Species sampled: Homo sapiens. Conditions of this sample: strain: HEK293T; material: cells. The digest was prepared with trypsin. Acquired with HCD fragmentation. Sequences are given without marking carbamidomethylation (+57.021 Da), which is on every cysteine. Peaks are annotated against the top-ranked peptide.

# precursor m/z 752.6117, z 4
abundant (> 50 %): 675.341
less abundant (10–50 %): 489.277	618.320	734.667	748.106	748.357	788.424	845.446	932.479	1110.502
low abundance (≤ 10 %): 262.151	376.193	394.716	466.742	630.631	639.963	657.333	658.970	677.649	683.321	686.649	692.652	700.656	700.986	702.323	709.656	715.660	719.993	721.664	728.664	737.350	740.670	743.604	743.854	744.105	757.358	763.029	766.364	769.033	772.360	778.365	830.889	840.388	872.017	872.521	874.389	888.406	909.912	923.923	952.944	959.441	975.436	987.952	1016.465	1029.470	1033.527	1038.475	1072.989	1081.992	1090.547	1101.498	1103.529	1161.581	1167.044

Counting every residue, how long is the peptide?
29 residues.

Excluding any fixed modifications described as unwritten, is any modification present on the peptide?
None to report.

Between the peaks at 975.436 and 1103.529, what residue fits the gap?
Spacing 128.093 -> lysine (K), residue mass 128.095.

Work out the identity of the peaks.
y2 = 262.151; y3 = 376.193; y7^2+ = 394.716; y9^2+ = 466.742; y4 = 489.277; y5 = 618.320; b18^3+ = 639.963; y6-H2O = 657.333; b19^3+ = 658.970; y6 = 675.341; b20^3+ = 692.652; b13^2+ = 702.323; b21^3+ = 721.664; b22^3+ = 740.670; p-H2O^4+ = 748.106; p-NH3^4+ = 748.357; b14-H2O^2+ = 757.358; b14^2+ = 766.364; b23^3+ = 778.365; y7 = 788.424; b15^2+ = 830.889; b25^3+ = 840.388; y8 = 845.446; b8 = 874.389; b16^2+ = 888.406; b17^2+ = 923.923; y9 = 932.479; y19^2+ = 952.944; b18^2+ = 959.441; b9 = 975.436; b19^2+ = 987.952; b20-H2O^2+ = 1029.470; y10 = 1033.527; b20^2+ = 1038.475; b21-H2O^2+ = 1072.989; b21^2+ = 1081.992; y11 = 1090.547; b22-H2O^2+ = 1101.498; b10 = 1103.529; b22^2+ = 1110.502; y12 = 1161.581; b23^2+ = 1167.044

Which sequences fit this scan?
VSDEREGTTKGNEKEDAAGTSGLGELNSR, 99%

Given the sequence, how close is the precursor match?
Error in ppm: +1.7 (calculated m/z 752.6104).

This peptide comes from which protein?
G patch domain-containing protein 4 (GPATCH4, Q5T3I0), residues 252 to 280.